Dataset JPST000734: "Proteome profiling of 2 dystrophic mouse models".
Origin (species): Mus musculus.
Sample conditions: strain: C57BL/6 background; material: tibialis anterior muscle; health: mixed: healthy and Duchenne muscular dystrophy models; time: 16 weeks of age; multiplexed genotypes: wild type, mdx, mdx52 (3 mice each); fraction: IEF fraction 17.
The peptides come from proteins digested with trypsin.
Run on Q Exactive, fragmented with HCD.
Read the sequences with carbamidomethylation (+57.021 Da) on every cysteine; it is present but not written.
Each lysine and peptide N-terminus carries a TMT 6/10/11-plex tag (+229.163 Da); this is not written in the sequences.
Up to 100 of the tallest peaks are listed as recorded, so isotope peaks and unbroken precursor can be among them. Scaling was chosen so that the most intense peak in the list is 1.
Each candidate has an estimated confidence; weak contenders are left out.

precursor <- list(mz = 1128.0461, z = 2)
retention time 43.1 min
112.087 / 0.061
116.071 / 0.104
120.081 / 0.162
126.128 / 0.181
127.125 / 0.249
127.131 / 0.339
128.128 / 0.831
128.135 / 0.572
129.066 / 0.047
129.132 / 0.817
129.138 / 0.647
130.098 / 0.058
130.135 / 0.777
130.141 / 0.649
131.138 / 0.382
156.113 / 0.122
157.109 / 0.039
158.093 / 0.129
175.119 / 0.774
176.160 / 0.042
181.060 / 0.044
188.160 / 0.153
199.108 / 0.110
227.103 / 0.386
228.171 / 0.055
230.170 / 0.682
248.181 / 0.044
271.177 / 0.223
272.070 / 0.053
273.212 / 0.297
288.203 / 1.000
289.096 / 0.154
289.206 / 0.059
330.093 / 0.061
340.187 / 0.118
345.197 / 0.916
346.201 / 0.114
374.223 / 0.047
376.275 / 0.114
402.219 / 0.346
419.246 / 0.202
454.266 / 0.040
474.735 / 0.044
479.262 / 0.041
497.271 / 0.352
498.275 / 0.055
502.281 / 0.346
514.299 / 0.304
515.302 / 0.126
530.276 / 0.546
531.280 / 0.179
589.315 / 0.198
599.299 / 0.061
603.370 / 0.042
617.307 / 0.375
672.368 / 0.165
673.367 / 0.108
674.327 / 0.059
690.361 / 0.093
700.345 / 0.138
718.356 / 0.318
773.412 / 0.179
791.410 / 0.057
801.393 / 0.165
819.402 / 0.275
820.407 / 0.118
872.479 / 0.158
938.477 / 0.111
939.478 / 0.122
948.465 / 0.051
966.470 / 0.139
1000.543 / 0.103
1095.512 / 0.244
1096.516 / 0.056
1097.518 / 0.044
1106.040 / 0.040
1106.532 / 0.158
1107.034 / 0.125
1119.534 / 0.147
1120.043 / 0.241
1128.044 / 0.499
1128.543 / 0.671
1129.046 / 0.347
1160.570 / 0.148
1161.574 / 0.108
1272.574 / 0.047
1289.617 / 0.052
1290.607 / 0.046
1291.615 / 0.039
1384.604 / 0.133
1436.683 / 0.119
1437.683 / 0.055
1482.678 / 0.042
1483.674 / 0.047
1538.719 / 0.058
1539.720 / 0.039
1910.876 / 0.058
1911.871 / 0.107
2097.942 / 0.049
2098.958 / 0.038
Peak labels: 175.12 (y1 +R); 288.20 (y2 +I); 514.30 (y4 +PE); 672.37 (y6 +GT); 773.41 (y7 +T); 872.48 (y8 +V); 1000.54 (y9 +Q); 1160.57 (y10 +C); 1289.62 (y11 +E); 1436.68 (y12 +F); 1910.88 (y17); 345.20 (b1 +N(+0.98)); 402.22 (b2 +G); 530.28 (b3 +Q); 617.31 (b4 +S); 718.36 (b5 +T); 819.40 (b6 +T); 966.47 (b7 +F); 1095.51 (b8 +E); 1482.68 (b11 +CQV); 157.11 (y1-H2O); 158.09 (y1-NH3); 271.18 (y2-NH3); 497.27 (y4-NH3); 599.30 (b4-H2O); 700.35 (b5-H2O); 801.39 (b6-H2O); 948.47 (b7-H2O); 374.22 (a2); 502.28 (a3); 589.32 (a4); 690.36 (a5); 791.41 (a6); 938.48 (a7); 1119.53 (p-NH3++); 1128.04 (p++); 199.11 (internal TP); 227.10 (internal PE); 289.10 (internal CQ); 340.19 (internal PEI); 112.09 (imm(R-NH3)); 120.08 (imm(F)); 230.17 (whole tag); 126.13 (tag reporter); 127.13 (tag reporter); 127.13 (tag reporter); 128.13 (tag reporter); 128.14 (tag reporter); 129.13 (tag reporter); 129.14 (tag reporter); 130.14 (tag reporter); 130.14 (tag reporter); 131.14 (tag reporter); 289.21 (y2 13C); 346.20 (b1 13C); 498.28 (y4-NH3 13C); 515.30 (y4 13C); 531.28 (b3 13C); 673.37 (y6 13C); 820.41 (b6 13C); 939.48 (a7 13C); 1096.52 (b8 13C); 1097.52 (b8 13C2); 1120.04 (p-NH3++ 13C); 1128.54 (p++ 13C); 1129.05 (p++ 13C2); 1161.57 (y10 13C); 1437.68 (y12 13C); 1483.67 (b11 13C); 1911.87 (y17 13C)
First choice: N(+0.98)GQSTTFECQVTGTPEIR [near certain, 99%]
Formula: C91[13C]4H152N25[15N]O35S
Mass error: +1.7 ppm
Share of listed intensity explained: 89%
Bonds covered: 15 of 17
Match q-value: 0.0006
Protein: Titin (Ttn, A2ASS6)
Measured neutral mass: 2254.078 Da